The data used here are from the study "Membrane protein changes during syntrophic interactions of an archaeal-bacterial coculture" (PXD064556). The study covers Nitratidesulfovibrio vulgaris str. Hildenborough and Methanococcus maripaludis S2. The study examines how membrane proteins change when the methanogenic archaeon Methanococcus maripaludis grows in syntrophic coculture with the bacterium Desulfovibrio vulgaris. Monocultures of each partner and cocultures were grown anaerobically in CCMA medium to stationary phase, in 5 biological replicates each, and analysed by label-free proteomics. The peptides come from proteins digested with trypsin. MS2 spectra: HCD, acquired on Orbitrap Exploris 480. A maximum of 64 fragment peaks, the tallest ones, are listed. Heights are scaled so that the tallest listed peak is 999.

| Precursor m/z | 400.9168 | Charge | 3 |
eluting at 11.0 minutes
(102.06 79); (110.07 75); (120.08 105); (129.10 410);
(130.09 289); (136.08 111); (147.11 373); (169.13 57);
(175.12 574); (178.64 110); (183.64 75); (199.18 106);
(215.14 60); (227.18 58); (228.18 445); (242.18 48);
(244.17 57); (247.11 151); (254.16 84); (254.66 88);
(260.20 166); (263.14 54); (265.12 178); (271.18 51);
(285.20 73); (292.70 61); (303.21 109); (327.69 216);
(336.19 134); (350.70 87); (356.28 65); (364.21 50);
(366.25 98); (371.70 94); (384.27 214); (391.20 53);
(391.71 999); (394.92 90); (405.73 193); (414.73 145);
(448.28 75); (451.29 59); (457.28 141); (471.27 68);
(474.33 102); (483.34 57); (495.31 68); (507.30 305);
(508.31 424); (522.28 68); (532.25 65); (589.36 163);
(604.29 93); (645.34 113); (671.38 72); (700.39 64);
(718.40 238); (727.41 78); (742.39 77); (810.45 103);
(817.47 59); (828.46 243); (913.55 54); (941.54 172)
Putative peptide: RKVVEDTIIK (confidence 99%)
Elemental formula: C53H97N15O16
Calculated monoisotopic mass: 1199.7238 Da
Error: +4.0 ppm
Share of listed intensity explained: 40%
From protein: Energy-converting hydrogenase A subunit M (ehaM, Q6LX92)
Position in protein: 104-113
Species: Methanococcus maripaludis
Measured neutral mass: 1199.729 Da
Stretches of unproven order: R1-K2
Peaks accounted for: 102.06 -> Imm-E; 129.10 -> y(1)-H2O; 130.09 -> y(1)-NH3; 147.11 -> y(1); 183.64 -> b(3)-H2O++; 242.18 -> b(4)++; 260.20 -> y(2); 285.20 -> b(2); 350.70 -> y(6)-H2O++; 356.28 -> a(3); 364.21 -> b(6)++; 384.27 -> b(3); 394.92 -> precursor-H2O+++; 405.73 -> b(7)-H2O++; 414.73 -> b(7)++; 471.27 -> b(8)++; 474.33 -> y(4); 483.34 -> b(4); 589.36 -> y(5); 700.39 -> y(6)-H2O; 718.40 -> y(6); 727.41 -> b(6); 810.45 -> b(7)-H2O; 817.47 -> y(7); 828.46 -> b(7); 913.55 -> a(8); 941.54 -> b(8)